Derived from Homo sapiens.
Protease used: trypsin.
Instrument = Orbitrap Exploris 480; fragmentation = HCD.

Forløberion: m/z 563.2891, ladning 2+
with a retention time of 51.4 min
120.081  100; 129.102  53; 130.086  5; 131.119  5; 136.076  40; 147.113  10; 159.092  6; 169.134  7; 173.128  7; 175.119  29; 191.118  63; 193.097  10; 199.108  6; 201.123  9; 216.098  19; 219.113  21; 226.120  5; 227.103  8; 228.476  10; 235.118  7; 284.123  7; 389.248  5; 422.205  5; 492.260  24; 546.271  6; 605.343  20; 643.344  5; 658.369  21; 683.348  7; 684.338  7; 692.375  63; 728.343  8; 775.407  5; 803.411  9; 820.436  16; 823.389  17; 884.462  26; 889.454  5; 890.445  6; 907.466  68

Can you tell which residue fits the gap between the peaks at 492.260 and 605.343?
The match is leucine or isoleucine (L/I): gap 113.083, residue mass 113.084.

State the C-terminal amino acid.
R = arginine.

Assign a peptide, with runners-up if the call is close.
AFSQSICLTR
Probability correct: 99%

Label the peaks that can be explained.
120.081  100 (immonium F); 129.102  53 (n/a); 130.086  5 (n/a); 131.119  5 (n/a); 136.076  40 (n/a); 147.113  10 (n/a); 159.092  6 (n/a); 169.134  7 (n/a); 173.128  7 (internal SI-CO); 175.119  29 (y1); 191.118  63 (a2); 193.097  10 (n/a); 199.108  6 (n/a); 201.123  9 (internal SI); 216.098  19 (internal SQ); 219.113  21 (b2); 226.120  5 (n/a); 227.103  8 (n/a); 228.476  10 (n/a); 235.118  7 (n/a); 284.123  7 (n/a); 389.248  5 (y3); 422.205  5 (n/a); 492.260  24 (y4); 546.271  6 (n/a); 605.343  20 (y5); 643.344  5 (n/a); 658.369  21 (n/a); 683.348  7 (n/a); 684.338  7 (n/a); 692.375  63 (y6); 728.343  8 (n/a); 775.407  5 (n/a); 803.411  9 (y7-NH3); 820.436  16 (y7); 823.389  17 (n/a); 884.462  26 (n/a); 889.454  5 (y8-H2O); 890.445  6 (y8-NH3); 907.466  68 (y8)

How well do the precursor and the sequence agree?
The calculated m/z equals 563.2897; accordingly, the error equals -1.0 ppm.

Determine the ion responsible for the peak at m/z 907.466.
For m/z 907.466, the assignment is y8: the last 8 residues (SQSICLTR), charge 1+.

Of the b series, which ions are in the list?
b2.